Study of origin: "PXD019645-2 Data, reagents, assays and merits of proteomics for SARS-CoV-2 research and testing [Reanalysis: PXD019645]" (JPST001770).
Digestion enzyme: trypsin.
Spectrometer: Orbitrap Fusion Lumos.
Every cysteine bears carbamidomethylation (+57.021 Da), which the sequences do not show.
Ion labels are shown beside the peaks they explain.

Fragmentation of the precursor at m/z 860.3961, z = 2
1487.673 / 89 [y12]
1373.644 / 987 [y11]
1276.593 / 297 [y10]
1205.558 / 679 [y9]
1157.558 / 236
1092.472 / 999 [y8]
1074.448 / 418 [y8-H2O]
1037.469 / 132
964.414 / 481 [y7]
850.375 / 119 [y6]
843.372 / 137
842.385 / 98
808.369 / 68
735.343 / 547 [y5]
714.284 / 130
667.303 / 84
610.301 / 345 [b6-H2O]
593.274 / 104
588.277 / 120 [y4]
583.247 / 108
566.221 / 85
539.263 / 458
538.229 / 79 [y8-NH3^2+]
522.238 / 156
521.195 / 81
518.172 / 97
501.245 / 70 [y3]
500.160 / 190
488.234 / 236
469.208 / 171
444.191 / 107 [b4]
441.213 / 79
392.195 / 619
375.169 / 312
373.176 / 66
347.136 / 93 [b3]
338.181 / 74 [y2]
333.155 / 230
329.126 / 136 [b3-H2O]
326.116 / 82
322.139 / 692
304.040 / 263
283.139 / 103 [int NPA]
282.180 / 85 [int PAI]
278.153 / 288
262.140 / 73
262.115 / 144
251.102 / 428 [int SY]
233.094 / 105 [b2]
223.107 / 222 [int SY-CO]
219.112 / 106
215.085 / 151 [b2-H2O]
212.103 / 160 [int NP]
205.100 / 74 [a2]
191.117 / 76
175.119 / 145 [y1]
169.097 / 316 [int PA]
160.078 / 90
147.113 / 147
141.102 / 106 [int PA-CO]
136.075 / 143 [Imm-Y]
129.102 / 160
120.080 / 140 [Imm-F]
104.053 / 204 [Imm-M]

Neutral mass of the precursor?
1718.778 Da, where the mass equals 2 times (m/z − 1.00728).

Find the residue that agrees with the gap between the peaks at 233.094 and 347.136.
A difference of 114.042 is observed; it matches asparagine (N), residue mass 114.043.

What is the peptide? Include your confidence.
  MTNPAIQNDFSYYR	99%

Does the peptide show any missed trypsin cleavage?
Missed cleavages: none.

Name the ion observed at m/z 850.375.
Ion: y6. m/z: 850.375. Corresponds to the last 6 residues (DFSYYR), charge 1+.

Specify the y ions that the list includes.
y1, y2, y3, y4, y5, y6, y7, y8, y9, y10, y11 and y12.